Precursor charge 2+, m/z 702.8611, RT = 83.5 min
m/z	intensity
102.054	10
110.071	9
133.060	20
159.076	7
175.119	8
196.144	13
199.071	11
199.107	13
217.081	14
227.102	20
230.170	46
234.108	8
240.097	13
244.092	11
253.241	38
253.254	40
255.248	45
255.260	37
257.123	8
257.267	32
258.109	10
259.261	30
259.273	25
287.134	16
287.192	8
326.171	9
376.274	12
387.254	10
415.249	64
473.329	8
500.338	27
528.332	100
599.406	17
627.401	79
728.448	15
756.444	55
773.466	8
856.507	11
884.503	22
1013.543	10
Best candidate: (+229.16)-GQLVEQESATN
Estimated confidence: 0.99
Mods: a TMT 6/10/11-plex tag on the N-terminus; Chemical formula: C55[13C]4H98N15[15N]O23; Calculated monoisotopic mass: 1403.7095 Da; Precursor error: -1.3 ppm; Explained intensity: 60%; Protein: Oligopeptidase A (MGAL_10B077997, A0A8B6HDJ6); Protein positions: 600-610; Organism: Mytilus galloprovincialis; Neutral mass: 1403.708 Da; Order taken from the database: S8-A9
Peaks accounted for: 528.332: b3, 627.401: b4, 415.249: b2, 756.444: b5, 230.170: intact tag, 500.338: a3, 884.503: b6, 133.060: y1, 599.406: a4, 287.134: y3-H2O, 728.448: a5, 217.081: y2-NH3, 240.097: internal EQ-H2O, 856.507: a6, 1013.543: b7, 387.254: a2, 258.109: internal EQ, 102.054: imm. E, 287.192: b1, 234.108: y2, 159.076: internal SA

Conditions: Organism of origin: Mytilus galloprovincialis. Experimental condition: material: oocytes; multiplexed conditions: seawater control, DMSO 1.5 M, ethylene glycol 1.5 M, each cryoprotectant with flash freezing or monitored slow freezing; fraction: 1. The protein sample was treated with trypsin for digestion. The peptides were measured on LTQ Orbitrap Elite.